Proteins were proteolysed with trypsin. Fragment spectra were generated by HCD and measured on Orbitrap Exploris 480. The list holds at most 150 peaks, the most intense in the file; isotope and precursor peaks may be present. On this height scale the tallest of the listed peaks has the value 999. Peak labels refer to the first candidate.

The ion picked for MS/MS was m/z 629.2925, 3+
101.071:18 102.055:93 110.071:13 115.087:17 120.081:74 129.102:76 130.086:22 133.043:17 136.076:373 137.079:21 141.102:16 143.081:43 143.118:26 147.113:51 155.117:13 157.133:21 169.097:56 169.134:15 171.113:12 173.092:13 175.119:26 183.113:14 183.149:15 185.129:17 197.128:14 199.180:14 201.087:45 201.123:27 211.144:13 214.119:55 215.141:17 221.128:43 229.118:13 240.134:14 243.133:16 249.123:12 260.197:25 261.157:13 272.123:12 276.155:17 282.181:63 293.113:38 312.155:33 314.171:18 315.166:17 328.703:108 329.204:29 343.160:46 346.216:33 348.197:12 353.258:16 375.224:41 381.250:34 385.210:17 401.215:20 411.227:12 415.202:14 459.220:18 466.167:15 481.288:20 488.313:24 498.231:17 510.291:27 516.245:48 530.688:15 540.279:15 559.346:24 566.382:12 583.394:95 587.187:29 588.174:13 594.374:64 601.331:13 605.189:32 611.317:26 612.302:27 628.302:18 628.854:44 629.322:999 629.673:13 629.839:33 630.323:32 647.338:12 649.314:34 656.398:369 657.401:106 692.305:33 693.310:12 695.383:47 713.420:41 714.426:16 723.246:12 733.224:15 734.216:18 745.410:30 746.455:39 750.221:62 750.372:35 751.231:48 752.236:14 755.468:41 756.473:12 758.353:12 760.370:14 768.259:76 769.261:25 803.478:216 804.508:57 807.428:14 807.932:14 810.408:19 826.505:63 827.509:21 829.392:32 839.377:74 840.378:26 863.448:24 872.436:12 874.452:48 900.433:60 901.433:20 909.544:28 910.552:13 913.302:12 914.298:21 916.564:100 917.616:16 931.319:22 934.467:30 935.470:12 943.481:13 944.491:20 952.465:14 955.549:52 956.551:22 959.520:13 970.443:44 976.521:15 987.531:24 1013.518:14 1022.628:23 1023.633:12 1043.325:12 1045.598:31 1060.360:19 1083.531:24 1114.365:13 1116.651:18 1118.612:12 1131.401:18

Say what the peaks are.
a1 = 102.06 | y1-18 = 129.10 | y1-17 = 130.09 | imm(C(cam)) = 133.04 | imm(Y) = 136.08 | imm(Y) iso1 = 137.08 | y1 = 147.11 | y2 = 276.16 | PAI internal = 282.18 | y6(2+) = 328.70 | y6(2+) iso1 = 329.20 | y3 = 375.22 | VPAI internal = 381.25 | y4 = 488.31 | PAIVE internal = 510.29 | y5 = 559.35 | b5-18 = 587.19 | b5-17 = 588.17 | b5 = 605.19 | y6 = 656.40 | y6 iso1 = 657.40 | y7 = 755.47 | y7 iso1 = 756.47 | b6 = 768.26 | b6 iso1 = 769.26 | y8 = 826.51 | y8 iso1 = 827.51 | b7-18 = 913.30 | b7-17 = 914.30 | b7 = 931.32 | y9 = 955.55 | y9 iso1 = 956.55 | b8-17 = 1043.33 | b8 = 1060.36 | b9-17 = 1114.37 | y10 = 1118.61 | b9 = 1131.40

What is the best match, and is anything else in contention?
  ESC[+57.0215]NNYYEAVPAIVEK, very strong, 99%
Apparently also in the isolation window: AAAELGYPVIVR (2+), giving b2 = 143.08 | y1 = 175.12 | b3 = 214.12 | b4 = 343.16 | y5 = 583.39 | y6 = 746.46 | y7 = 803.48 | y8 = 916.56 | y9 = 1045.60